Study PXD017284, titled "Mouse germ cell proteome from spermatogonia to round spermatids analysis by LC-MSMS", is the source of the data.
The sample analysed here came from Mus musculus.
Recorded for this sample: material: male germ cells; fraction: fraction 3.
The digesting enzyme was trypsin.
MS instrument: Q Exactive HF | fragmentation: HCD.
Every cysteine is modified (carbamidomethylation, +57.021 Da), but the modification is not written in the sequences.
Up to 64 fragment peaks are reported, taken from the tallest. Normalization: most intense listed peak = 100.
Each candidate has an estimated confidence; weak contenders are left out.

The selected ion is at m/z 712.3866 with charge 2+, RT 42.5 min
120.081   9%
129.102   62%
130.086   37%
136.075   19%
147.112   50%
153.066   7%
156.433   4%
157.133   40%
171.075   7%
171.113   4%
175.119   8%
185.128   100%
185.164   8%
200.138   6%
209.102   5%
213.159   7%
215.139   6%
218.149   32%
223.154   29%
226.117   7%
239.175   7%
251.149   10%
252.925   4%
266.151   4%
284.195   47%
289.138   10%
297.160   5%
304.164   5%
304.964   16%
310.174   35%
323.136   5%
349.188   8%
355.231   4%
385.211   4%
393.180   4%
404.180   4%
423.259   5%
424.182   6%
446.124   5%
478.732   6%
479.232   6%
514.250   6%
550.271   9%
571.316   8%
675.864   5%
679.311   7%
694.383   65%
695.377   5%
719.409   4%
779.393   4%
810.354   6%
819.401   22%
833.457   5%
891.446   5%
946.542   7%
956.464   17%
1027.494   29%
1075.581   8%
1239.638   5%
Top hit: ALVIAHNNIEMAK
How sure: 99%
Modifications: none
Elemental formula: C62H106N18O18S
Calculated monoisotopic mass: 1422.7653 Da
Precursor error: -4.7 ppm
Matched intensity: 60%
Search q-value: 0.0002
Source protein: E3 ubiquitin-protein ligase CBL (Cbl, P22682)
Organism: Mus musculus
Fragment annotation:
  147.112 y1 +K
  218.149 y2 +A
  349.188 y3 +M
  819.401 y7
  956.464 y8 +H
  478.732 y8²⁺
  1027.494 y9 +A
  514.250 y9²⁺
  1239.638 y11 +VI
  185.128 b2 +AL
  284.195 b3 +V
  719.409 b7
  833.457 b8 +N
  946.542 b9 +I
  1075.581 b10 +E
  129.102 y1-H2O
  130.086 y1-NH3
  200.138 y2-H2O
  157.133 a2
  185.164 int(LV-CO)
  209.102 int(AH)
  213.159 int(LV)
  479.232 int(HNNI)